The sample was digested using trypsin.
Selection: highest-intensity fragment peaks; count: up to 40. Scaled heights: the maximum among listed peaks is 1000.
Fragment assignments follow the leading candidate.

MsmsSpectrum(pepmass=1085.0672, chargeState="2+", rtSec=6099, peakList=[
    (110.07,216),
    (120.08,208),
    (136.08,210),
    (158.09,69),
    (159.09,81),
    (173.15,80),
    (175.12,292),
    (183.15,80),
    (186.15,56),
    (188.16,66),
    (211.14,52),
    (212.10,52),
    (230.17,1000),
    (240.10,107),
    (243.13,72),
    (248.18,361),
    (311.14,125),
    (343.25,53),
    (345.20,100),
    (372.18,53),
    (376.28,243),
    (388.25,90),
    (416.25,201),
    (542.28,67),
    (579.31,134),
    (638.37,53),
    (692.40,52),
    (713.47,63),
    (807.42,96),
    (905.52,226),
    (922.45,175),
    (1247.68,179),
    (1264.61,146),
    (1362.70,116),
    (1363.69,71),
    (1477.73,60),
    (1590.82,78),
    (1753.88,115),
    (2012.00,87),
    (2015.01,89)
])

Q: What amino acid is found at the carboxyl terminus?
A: Arginine (R)

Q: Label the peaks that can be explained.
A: 175.12 y1, 905.52 y8, 1247.68 y11, 1362.70 y12, 1477.73 y13, 1590.82 y14, 1753.88 y15, 416.25 b1, 579.31 b2, 692.40 b3, 807.42 b4, 922.45 b5, 1264.61 b8, 1363.69 b9, 158.09 y1-NH3, 388.25 a1, 120.08 F immonium, 136.08 Y immonium, 159.09 W immonium, 230.17 intact tag

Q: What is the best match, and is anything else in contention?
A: [+229.1629]-WYLDDLNDVLFVQGSR (prob. 0.99)

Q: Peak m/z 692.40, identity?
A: The peak at m/z 692.40 is b3: the first 3 residues (WYL), charge 1+.

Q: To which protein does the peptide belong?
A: Proton-translocating NADH-quinone oxidoreductase, chain L (Synpcc7942_1977, Q31LR2), residues 589 to 604 (shared; other genes: 1).

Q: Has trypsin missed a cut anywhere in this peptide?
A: The peptide contains none.